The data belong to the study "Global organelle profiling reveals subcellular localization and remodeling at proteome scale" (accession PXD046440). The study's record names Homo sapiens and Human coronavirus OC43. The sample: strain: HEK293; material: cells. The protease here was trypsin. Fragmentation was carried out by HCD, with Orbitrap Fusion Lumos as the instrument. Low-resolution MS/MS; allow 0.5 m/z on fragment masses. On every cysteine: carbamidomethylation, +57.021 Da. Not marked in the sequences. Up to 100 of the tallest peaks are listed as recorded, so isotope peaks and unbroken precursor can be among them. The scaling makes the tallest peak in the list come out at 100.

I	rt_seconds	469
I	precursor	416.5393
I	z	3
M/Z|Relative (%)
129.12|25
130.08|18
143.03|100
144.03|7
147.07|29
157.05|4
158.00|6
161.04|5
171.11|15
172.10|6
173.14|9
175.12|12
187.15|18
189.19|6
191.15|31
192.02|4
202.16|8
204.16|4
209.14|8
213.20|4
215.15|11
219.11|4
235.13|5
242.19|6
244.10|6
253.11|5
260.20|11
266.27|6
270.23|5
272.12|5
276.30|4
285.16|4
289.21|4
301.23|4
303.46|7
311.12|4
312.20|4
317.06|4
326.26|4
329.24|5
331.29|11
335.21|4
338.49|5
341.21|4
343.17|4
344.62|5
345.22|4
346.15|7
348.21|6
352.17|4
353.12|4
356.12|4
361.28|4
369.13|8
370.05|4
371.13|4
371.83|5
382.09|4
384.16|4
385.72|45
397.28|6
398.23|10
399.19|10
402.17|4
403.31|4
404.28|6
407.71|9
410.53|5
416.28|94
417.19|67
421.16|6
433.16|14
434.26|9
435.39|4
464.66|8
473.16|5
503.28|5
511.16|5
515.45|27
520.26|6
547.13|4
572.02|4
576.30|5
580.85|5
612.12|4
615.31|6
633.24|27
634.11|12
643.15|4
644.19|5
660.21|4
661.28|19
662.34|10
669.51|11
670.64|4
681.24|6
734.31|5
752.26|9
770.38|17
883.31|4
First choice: SMTSAHGSASALK, 0.99
Mods: none
Formula: C50H86N16O19S
Calculated mass: 1246.5976 Da
Precursor error: -1.2 ppm
Intensity explained: 24%
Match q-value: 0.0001
Order not fixed by the main ion series: S1-M2, T3-A5, S8-S10
Annotated peaks: 129.12 [y1-H2O], 147.07 [y1], 191.15 [a2], 219.11 [b2], 260.20 [y2], 331.29 [y3], 385.72 [y8++], 515.45 [y11++], 576.30 [y6], 633.24 [y7], 634.11 [y7 13C], 770.38 [y8]